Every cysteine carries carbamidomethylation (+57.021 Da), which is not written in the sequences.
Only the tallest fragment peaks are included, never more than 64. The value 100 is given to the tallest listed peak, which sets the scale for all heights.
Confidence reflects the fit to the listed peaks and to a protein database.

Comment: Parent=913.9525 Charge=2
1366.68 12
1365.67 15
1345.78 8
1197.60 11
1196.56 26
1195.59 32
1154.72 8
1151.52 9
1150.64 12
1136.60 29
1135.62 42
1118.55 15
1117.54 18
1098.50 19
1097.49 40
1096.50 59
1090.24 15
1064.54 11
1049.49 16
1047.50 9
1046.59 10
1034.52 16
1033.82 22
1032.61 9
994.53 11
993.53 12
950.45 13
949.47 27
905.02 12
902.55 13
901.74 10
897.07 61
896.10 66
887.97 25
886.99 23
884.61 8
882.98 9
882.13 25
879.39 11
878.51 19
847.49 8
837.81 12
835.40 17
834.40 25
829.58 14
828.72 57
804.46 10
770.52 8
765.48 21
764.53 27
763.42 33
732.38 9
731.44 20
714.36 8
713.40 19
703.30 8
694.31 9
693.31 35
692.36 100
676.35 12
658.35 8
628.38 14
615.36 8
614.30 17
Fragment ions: 692.36 = y5 | 763.42 = y6 +A | 834.40 = y7 +A | 949.47 = y8 +D | 1096.50 = y9 +F | 1195.59 = y10 +V | 1365.67 = y12 +GL | 731.44 = b8 | 878.51 = b9 +F | 993.53 = b10 +D | 1064.54 = b11 +A | 1135.62 = b12 +A | 1345.78 = b14 +PI | 614.30 = b7-H2O | 713.40 = b8-H2O | 1046.59 = b11-H2O | 1117.54 = b12-H2O | 905.02 = prec-H2O++ | 693.31 = y5 isotope | 714.36 = b8-H2O isotope | 732.38 = b8 isotope | 835.40 = y7 isotope | 879.39 = b9 isotope | 950.45 = y8 isotope | 1097.49 = y9 isotope | 1118.55 = b12-H2O isotope | 1136.60 = b12 isotope | 1196.56 = y10 isotope | 1366.68 = y12 isotope
Candidates:
#1 YGLGAGLVFDAAPICM(+15.99)R - very strong
PTMs: oxidation on M16 | Formula: C81H127N21O23S2 | Precursor mass error: +2.7 ppm | Share of listed intensity explained: 53% | Backbone bonds with an ion: 8 of 16 | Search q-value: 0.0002 | Source protein: SRCR domain-containing protein (CHLRE_02g099350v5, A0A2K3E279) | Protein's organism: Chlamydomonas reinhardtii | Stretches of unproven order: Y1-A5, G6-L7, P13-I14, C15-R17

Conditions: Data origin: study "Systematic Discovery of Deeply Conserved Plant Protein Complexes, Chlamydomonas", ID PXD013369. Origin (species): Chlamydomonas reinhardtii. Recorded for this sample: run type: fraction series; strain: UTEX 2337 (cell wall-less); material: whole cells; extract: nuclear extract (CelLytic PN kit); method: size exclusion fractionation (BioSep-SEC-s4000), Orbitrap Fusion; fraction: 14. The protease here was trypsin. Low-resolution MS/MS; allow 0.5 m/z on fragment masses.